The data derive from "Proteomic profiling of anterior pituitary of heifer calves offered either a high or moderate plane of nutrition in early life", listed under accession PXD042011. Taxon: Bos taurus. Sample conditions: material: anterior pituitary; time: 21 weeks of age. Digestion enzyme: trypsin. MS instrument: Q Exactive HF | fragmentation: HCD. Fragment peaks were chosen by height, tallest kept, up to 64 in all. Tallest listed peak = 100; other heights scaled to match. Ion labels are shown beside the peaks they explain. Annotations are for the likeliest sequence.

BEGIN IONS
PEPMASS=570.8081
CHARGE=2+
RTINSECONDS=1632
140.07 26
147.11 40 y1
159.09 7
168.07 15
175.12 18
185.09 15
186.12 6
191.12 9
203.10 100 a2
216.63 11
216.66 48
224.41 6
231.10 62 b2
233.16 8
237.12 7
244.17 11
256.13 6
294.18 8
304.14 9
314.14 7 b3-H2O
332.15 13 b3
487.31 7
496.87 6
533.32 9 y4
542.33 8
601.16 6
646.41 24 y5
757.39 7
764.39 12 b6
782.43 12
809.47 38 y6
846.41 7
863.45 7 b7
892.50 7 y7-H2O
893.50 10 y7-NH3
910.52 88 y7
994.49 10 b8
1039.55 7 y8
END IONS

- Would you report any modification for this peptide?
  Nope.

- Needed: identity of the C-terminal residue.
  Lysine, K.

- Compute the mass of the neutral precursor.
  The expression (m/z − 1.00728) × 2 evaluates to 1139.602 Da.

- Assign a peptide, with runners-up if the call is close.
  TETYLRVMK, 99%